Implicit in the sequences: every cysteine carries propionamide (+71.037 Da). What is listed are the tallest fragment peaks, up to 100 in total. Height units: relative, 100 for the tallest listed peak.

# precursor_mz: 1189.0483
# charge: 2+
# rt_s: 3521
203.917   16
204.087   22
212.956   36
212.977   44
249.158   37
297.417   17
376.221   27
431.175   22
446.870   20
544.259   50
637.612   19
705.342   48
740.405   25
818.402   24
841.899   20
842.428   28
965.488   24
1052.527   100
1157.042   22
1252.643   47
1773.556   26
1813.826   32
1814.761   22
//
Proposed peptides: {"YIGTEGGGM[+15.9949]DQSISFLAEEGTAK": 0.90}
Precursor error: +1.2 ppm
Bonds covered: 6 of 22
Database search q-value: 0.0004
Source protein: N-acetylgalactosamine kinase (GALK2, A0AAA9SZH8)
Taxon: Bos taurus
Matched peaks:
249.158  a2
376.221  y4
705.342  y7
965.488  y9
1052.527  y10
1157.042  precursor-64^2
1252.643  y12
1813.826  y18

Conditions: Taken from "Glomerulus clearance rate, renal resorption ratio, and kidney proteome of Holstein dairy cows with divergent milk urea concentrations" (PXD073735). Taxonomy: Bos taurus. Recorded for this sample: strain: German Holstein; material: kidney cortex and medulla; medium: total mixed ration, 15% crude protein. Proteins were proteolysed with trypsin. MS instrument: Q Exactive HF.